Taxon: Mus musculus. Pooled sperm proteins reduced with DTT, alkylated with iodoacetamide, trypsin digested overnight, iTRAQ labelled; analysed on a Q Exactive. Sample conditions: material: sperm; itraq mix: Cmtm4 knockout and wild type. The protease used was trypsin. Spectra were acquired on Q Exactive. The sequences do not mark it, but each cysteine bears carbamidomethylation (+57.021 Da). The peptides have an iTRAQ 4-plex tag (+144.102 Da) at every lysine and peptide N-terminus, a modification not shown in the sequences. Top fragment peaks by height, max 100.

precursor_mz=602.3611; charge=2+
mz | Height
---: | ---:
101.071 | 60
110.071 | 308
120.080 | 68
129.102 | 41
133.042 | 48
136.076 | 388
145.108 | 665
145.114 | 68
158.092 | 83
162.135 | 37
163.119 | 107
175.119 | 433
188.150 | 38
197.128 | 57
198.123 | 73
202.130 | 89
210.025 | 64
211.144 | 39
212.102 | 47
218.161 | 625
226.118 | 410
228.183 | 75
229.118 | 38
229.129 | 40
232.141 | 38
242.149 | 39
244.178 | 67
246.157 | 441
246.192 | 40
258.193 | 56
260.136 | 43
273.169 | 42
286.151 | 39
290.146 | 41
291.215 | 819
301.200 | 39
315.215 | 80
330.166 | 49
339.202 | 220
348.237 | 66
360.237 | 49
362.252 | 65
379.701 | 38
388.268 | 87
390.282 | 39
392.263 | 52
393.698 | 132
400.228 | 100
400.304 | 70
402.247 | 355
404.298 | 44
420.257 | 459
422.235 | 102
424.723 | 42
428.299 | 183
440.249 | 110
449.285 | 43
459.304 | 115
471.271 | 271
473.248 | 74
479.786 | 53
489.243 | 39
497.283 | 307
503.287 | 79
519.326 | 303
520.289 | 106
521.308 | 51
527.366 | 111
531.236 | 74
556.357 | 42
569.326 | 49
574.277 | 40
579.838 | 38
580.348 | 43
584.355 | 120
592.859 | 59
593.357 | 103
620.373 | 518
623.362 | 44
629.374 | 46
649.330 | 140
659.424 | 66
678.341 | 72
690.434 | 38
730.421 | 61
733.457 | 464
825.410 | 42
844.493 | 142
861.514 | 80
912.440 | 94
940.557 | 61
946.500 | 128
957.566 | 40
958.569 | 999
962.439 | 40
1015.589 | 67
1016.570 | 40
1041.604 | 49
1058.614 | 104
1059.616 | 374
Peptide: TPQLTVEK
Match confidence: 0.99
PTMs: only the fixed ones; Chemical formula: C48[13C]6H94N12[15N]2O16; Monoisotopic mass: 1202.7114 Da; Precursor error: -3.1 ppm; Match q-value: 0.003; Taxon: Mus musculus; Observed mass: 1202.708 Da; Order taken from the database: none
Fragment annotation:
y1: 291.215
y2: 420.257
y3: 519.326
y4: 620.373
y5: 733.457
y6: 861.514
y7: 958.569
y7++: 479.786
b1: 246.157
b3: 471.271
b4: 584.355
y2-H2O: 402.247
y6-NH3: 844.493
y7-H2O: 940.557
a1: 218.161
a2: 315.215
a4: 556.357
p-H2O++: 593.357
internal-PQ-CO: 198.123
internal-PQ: 226.118
internal-VE: 229.118
internal-QL: 242.149
internal-TVE: 330.166
internal-PQL: 339.202
internal-PQLT: 440.249
immonium Q: 101.071
tag ion: 145.108